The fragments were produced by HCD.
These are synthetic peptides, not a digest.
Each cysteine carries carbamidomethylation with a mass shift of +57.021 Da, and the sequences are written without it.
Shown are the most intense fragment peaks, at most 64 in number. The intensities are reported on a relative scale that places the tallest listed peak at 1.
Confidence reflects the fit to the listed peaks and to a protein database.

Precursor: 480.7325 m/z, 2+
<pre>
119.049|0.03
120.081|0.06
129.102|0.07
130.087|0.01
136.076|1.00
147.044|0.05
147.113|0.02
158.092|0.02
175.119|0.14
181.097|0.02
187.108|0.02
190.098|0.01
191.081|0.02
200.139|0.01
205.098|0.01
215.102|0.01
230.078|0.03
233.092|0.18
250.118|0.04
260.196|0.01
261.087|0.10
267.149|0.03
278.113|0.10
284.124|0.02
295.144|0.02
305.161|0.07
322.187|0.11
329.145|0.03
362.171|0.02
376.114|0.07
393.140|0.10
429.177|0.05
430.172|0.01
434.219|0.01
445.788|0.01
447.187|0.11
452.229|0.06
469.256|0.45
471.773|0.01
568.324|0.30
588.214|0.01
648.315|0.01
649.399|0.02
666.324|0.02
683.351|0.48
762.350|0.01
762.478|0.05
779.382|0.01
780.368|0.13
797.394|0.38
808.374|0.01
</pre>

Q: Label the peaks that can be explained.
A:
  175.12 y_1
  322.19 y_2
  469.26 y_3
  568.32 y_4
  683.35 y_5
  797.39 y_6
  278.11 b_2
  393.14 b_3
  158.09 y_1-NH3
  305.16 y_2-NH3
  452.23 y_3-NH3
  666.32 y_5-NH3
  779.38 y_6-H2O
  780.37 y_6-NH3
  261.09 b_2-NH3
  376.11 b_3-NH3
  250.12 a_2
  187.11 DV-CO internal
  215.10 DV internal
  230.08 ND internal
  267.15 FF-CO internal
  295.14 FF internal
  329.15 NDV internal
  362.17 DVF internal
  120.08 immonium F
  136.08 immonium Y

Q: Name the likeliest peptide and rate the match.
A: YNDVFFR (99%)

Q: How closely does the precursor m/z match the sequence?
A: Calculated m/z 480.7323 implies an error of +0.3 ppm.